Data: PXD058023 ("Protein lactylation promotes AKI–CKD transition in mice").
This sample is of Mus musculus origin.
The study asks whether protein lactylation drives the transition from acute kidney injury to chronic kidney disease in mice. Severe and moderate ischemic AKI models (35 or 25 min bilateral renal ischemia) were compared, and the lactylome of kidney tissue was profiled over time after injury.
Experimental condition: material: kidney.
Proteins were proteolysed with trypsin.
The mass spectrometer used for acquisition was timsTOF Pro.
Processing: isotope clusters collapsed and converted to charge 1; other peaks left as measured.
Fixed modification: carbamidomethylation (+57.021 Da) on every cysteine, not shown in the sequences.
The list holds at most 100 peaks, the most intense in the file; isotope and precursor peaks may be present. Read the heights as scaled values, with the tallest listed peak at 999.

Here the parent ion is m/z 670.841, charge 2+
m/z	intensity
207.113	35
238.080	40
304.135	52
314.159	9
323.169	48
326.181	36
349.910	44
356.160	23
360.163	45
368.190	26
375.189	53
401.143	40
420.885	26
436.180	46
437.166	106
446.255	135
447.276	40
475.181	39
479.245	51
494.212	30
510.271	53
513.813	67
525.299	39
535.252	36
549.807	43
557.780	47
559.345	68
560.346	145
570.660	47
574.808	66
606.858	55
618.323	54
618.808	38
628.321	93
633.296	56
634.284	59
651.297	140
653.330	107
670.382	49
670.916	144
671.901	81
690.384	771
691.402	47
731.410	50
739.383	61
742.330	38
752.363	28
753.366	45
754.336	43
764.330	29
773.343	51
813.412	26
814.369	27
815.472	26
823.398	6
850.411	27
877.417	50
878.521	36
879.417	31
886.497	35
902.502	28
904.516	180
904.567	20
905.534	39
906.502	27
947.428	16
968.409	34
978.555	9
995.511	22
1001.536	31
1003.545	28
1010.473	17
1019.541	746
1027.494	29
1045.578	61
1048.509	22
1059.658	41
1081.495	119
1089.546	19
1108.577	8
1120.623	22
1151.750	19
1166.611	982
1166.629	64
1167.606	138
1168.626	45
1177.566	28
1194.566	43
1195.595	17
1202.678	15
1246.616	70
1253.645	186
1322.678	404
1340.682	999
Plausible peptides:
- SSFDK(hib)MIDAIK [90%]
Molecular formula: C59H97N13O20S; Share of listed intensity explained: 59%; Measured neutral mass: 1339.667 Da
Assigned peaks: {"446.255": "y4+", "559.345": "y5+", "690.384": "y6+", "904.516": "y7+", "1019.541": "y8+", "510.271": "y8++", "1166.611": "y9+", "1253.645": "y10+", "437.166": "b4+", "651.297": "b5+", "1081.495": "b9+", "1194.566": "b10+", "886.497": "y7-H2O+", "1001.536": "y8-H2O+", "574.808": "y9-H2O++", "618.323": "y10-H2O++", "618.808": "y10-NH3++", "764.330": "b6-H2O+", "877.417": "b7-H2O+", "1340.682": "precursor+", "1167.606": "y9+ iso1"}